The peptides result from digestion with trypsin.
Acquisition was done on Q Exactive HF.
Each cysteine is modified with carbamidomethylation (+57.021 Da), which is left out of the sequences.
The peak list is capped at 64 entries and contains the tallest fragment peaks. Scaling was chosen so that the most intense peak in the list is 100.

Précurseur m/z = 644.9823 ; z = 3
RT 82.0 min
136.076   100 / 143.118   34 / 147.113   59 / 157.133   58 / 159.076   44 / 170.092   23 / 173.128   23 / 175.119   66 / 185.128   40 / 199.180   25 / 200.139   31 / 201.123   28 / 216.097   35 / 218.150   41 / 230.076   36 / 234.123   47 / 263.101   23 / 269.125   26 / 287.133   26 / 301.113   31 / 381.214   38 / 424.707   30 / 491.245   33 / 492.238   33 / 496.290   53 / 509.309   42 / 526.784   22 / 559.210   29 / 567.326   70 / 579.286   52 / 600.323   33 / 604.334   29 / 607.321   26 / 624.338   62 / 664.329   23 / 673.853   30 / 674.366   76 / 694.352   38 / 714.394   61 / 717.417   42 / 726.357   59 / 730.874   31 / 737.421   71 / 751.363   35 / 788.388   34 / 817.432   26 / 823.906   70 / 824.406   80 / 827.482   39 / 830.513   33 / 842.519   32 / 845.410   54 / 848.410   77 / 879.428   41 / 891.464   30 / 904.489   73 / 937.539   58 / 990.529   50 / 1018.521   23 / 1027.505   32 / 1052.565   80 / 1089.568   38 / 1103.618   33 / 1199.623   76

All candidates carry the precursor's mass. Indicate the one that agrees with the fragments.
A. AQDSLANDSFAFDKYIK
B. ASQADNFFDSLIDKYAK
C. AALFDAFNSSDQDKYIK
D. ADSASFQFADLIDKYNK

B, which is ASQADNFFDSLIDKYAK.

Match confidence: confident, 99%
Annotated peaks: y1+ 147.113, y2+ 218.150, y3+ 381.214, y4+ 509.309, y5+ 624.338, y6+ 737.421, y8+ 937.539, y9+ 1052.565, y9++ 526.784, y10+ 1199.623, y10++ 600.323, y11++ 673.853, y12++ 730.874, y13++ 788.388, y14++ 823.906, b2+ 159.076, b3+ 287.133, y2-H2O+ 200.139, y2-NH3+ 201.123, y15-NH3++ 879.428, b3-H2O+ 269.125, ADN internal 301.113, immonium Y 136.076, y14++ iso1 824.406
Likely interfering peptide: AILCLLLGGTEK [z=2] - b2+ 185.128, y5+ 491.245, y6+ 604.334, y7+ 717.417, y9+ 990.529, y10+ 1103.618